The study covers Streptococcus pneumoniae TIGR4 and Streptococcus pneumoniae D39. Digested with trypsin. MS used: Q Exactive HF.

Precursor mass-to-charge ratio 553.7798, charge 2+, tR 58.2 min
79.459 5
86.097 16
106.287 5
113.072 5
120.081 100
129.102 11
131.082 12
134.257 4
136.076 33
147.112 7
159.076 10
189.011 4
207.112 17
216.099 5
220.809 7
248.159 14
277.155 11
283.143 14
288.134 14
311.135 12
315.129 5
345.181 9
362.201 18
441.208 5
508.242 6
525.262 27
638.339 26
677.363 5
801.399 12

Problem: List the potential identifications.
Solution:
1) ASFYIYNTK (99%)

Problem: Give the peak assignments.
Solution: 86.097 is Imm-L/I, 120.081 is Imm-F, 129.102 is y1-H2O, 131.082 is a2, 136.076 is Imm-Y, 147.112 is y1, 159.076 is b2, 216.099 is int(NT), 248.159 is y2, 277.155 is int(YI), 283.143 is int(FY-CO), 288.134 is b3-H2O, 311.135 is int(FY), 362.201 is y3, 508.242 is y4-NH3, 525.262 is y4, 638.339 is y5, 801.399 is y6